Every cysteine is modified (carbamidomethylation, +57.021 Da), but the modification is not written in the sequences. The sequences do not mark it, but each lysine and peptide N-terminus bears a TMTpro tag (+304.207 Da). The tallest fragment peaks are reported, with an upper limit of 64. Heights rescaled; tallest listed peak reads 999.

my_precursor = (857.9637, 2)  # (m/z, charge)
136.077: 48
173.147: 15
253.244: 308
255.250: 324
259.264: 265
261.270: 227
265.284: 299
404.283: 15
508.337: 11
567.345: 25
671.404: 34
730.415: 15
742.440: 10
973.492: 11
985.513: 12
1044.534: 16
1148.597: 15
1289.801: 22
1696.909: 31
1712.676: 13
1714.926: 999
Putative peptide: VYYENAYGK
Confidence: 90%
Formula: C68[13C]14H121N13[15N]4O22
Precursor error: -5.5 ppm
Bond coverage: 6 of 8
Precursor neutral mass: 1713.913 Da
Fragment assignments:
136.077,Y immonium
404.283,b1
508.337,y2
567.345,b2
671.404,y3
730.415,b3
742.440,y4
973.492,b5
985.513,y6
1044.534,b6
1148.597,y7
1714.926,precursor

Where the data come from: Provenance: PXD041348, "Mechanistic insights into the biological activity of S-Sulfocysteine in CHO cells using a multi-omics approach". Source organism: Cricetulus griseus. Sample details: run type: fraction series; strain: CHO-K1 GS; material: cells; extract: tryptic peptides, high pH reversed-phase fraction; fraction: fraction 3. The protein sample was treated with trypsin for digestion. Acquisition instrument: timsTOF Pro.